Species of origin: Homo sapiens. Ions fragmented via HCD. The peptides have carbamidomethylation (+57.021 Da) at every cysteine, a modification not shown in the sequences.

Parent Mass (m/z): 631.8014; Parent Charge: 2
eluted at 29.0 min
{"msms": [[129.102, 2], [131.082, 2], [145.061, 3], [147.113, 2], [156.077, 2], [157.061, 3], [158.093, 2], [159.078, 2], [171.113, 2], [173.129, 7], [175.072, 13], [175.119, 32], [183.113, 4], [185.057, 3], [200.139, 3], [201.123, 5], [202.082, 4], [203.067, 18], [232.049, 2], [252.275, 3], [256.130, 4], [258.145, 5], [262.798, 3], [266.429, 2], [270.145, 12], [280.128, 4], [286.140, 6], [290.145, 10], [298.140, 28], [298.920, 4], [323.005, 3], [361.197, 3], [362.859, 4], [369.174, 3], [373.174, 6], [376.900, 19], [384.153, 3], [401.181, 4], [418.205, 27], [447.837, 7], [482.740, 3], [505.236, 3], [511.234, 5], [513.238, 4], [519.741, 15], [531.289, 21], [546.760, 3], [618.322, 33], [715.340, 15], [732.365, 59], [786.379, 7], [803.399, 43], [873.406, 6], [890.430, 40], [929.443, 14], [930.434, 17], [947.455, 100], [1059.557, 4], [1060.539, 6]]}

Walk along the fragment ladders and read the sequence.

At charge 2+, a precursor m/z of 631.8014 gives a neutral mass of 1261.588 Da.

Reading the y ions from the C-terminus, with water plus a proton (19.018) as the start:
y1 175.119: +156.101 = R
y2 290.145: +115.026 = D
y3 418.205: +128.060 = Q
y4 531.289: +113.084 = L/I
y5 618.322: +87.033 = S
y6 732.365: +114.043 = N
y7 803.399: +71.034 = A
y8 890.430: +87.031 = S
y9 947.455: +57.025 = G
y10 1060.539: +113.084 = L/I
From the last y ion to the whole peptide (MH+): 202.06 = possibly D + S

b ladder as read from the N-terminus, with a proton (1.007) as the base:
b2 203.067: +202.060 = possibly A + M, or D + S
b4 373.174: +170.107 = possibly A + V, or G + L/I

So far the sequence reads {202.060}LGSANSLQDR, with masses in place of the unread parts. Each L may be isoleucine.

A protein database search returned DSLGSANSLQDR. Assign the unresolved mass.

DS weighs 202.059, for the gap of 202.060.
The peptide's calculated mass is 1261.590 Da.

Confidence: confident
Fragment assignments: [(175.119, "y1"), (290.145, "y2"), (418.205, "y3"), (531.289, "y4"), (618.322, "y5"), (732.365, "y6"), (803.399, "y7"), (890.430, "y8"), (947.455, "y9"), (1060.539, "y10"), (203.067, "b2"), (373.174, "b4"), (158.093, "y1-NH3"), (401.181, "y3-NH3"), (715.340, "y6-NH3"), (786.379, "y7-NH3"), (873.406, "y8-NH3"), (929.443, "y9-H2O"), (930.434, "y9-NH3"), (185.057, "b2-H2O"), (298.140, "b3-H2O"), (175.072, "a2"), (131.082, "SA-CO internal"), (145.061, "GS internal"), (159.078, "SA internal"), (171.113, "LG internal"), (173.129, "SL-CO internal"), (183.113, "SL-H2O internal"), (201.123, "SL internal"), (202.082, "NS internal"), (258.145, "SLG internal")]